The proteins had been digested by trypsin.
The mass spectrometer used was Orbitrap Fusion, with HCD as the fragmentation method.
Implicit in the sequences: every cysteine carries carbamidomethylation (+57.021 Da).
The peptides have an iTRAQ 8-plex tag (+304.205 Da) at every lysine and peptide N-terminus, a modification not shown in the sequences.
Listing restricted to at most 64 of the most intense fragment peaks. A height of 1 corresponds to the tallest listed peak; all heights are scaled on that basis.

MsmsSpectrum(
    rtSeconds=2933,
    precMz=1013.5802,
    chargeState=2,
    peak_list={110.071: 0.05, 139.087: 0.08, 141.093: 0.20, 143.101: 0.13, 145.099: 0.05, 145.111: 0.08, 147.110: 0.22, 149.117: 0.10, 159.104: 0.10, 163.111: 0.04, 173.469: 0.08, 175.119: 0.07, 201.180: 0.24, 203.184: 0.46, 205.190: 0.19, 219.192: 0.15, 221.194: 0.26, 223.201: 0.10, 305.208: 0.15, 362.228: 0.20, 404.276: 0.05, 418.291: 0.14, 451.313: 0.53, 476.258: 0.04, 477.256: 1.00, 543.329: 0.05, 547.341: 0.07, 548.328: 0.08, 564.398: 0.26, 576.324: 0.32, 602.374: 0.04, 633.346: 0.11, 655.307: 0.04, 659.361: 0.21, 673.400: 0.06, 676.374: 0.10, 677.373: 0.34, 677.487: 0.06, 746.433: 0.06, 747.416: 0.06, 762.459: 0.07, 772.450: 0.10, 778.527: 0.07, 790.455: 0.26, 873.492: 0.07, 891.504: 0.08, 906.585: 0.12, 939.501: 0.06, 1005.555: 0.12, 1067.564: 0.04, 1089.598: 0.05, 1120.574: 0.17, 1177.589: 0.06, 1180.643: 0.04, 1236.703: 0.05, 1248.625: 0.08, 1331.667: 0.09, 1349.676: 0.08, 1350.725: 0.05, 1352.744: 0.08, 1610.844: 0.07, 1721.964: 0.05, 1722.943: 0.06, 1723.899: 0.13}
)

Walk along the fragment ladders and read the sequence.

From precursor m/z 1013.5802 and charge 2+, the neutral mass comes to 2025.146 Da.

y series, C-terminal end first, starting from the mass of water plus a proton (19.018):
y1 451.313: +432.295 = K(+304.21)
y2 564.398: +113.085 = L/I
y3 677.487: +113.089 = L/I
y4 778.527: +101.040 = T
y 906.585: +128.058 = possibly Q, or A + G
y 1236.703: +330.118 = a gap, not read here
MH+ minus the last y ion: 789.45 = a gap, not read here

The b-ion series, read from the N-terminus, with a start of 1.007 (one proton):
b1 362.228: +361.221 = G with the terminal +304.21
b2 477.256: +115.028 = D
b3 576.324: +99.068 = V
b4 677.373: +101.049 = T
b5 790.455: +113.082 = L/I
b6 891.504: +101.049 = T
b7 1005.555: +114.051 = N
b8 1120.574: +115.019 = D
b9 1177.589: +57.015 = G
b10 1248.625: +71.036 = A
b11 1349.676: +101.051 = T
Interval from the last b ion to the full peptide (MH+ less H2O): 658.47 = a gap, not read here

We match the spectrum to GDVTITNDGATILK, calculated mass 2025.157 Da. The steps do not tell L from I, so the letters chosen there are not shown by the ladders.

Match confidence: very high, 99%
Peak identities: 477.256 b2, 451.313 y1, 677.373 b4, 576.324 b3, 790.455 b5, 564.398 y2, 659.361 b4-H2O, 362.228 b1, 1120.574 b8, 305.208 whole tag, 1005.555 b7, 906.585 y6, 772.450 b5-H2O, 1331.667 b11-H2O, 1248.625 b10, 1349.676 b11, 891.504 b6, 548.328 a3, 762.459 a5, 873.492 b6-H2O, 778.527 y4, 677.487 y3, 1177.589 b9, 1236.703 y9